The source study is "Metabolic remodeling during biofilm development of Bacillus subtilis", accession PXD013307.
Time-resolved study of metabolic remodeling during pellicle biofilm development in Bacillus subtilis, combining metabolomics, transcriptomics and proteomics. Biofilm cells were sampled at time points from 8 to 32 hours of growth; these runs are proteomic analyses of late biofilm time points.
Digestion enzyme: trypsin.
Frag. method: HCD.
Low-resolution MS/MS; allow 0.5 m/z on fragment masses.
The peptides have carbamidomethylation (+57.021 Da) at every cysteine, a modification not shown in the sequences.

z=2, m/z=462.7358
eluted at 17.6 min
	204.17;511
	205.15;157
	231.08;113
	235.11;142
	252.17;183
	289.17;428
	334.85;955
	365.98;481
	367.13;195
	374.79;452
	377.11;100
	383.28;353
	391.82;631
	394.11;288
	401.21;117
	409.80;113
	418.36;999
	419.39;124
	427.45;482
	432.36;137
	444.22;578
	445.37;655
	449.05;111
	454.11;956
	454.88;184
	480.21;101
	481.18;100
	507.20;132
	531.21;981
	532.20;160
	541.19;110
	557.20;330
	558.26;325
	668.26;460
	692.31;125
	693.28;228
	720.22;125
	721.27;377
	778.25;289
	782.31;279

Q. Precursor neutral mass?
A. With 1.00728 as the proton mass, (m/z − 1.00728) × 2 = 923.457 Da.

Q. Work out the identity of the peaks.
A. 289.17 [y2+]; 334.85 [y5++]; 377.11 [b4-NH3+]; 391.82 [y6++]; 394.11 [b4+]; 401.21 [y3-NH3+]; 427.45 [y7++]; 507.20 [b5+]; 531.21 [y4+]; 532.20 [y4+ isotope]; 668.26 [y5+]; 782.31 [y6+]

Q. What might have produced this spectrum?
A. AANHIENR, probability 99%

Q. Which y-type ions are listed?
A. y2, y4, y5, y6 and y7.

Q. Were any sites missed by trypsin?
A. It has none.

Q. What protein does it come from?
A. Asparagine synthetase [glutamine-hydrolyzing] 2 (asnH, P42113), residues 477 to 484.

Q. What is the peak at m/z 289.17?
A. m/z: 289.17 | Ion: y2+ | Description: the last 2 residues (NR), charge 1+